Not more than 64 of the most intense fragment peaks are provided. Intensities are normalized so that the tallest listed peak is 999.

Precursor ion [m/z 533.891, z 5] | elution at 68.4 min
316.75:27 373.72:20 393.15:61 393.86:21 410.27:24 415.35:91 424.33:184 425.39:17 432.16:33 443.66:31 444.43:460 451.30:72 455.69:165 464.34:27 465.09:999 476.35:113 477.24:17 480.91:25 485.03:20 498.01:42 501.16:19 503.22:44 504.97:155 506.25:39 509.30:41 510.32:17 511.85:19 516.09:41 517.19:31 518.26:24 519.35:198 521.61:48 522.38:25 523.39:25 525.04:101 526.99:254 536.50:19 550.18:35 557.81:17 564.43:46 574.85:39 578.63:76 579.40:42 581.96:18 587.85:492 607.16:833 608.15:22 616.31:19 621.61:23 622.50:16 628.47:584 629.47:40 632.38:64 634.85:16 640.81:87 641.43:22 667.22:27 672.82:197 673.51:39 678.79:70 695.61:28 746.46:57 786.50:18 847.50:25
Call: (+304.21)-VDINTPDVDVHGPDWHLK(+304.21)
Confidence: 99%
PTMs: a TMTpro tag on the N-terminus and a TMTpro tag on K18 | Formula: C108[13C]14H187N27[15N]4O35 | Calculated monoisotopic mass: 2664.4157 Da | Share of listed intensity explained: 56% | From protein: Neuroblast differentiation-associated protein AHNAK (AHNAK, Q09666) | Observed mass: 2664.419 Da
Peak identities: b(5)^2 = 424.33, y(4)^2 = 444.43, y(1) = 451.30, y(9)^3 = 465.09, b(2) = 519.35, y(2) = 564.43, y(13)^3 = 607.16, b(9)-H2O^2 = 628.47, b(3) = 632.38, y(14)^3 = 640.81, b(4) = 746.46, b(5) = 847.50

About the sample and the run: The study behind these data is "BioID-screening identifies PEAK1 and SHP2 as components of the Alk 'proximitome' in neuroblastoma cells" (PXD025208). In terms of species, the sample is from Homo sapiens. Sample conditions: strain: neuroblastoma cell line expressing inducible ALK-BirA*; material: cells; extract: streptavidin pull-down of biotinylated proteins. The protease here was trypsin. Data were collected with CID fragmentation on Orbitrap Fusion Lumos. Low-resolution MS/MS; allow 0.5 m/z on fragment masses.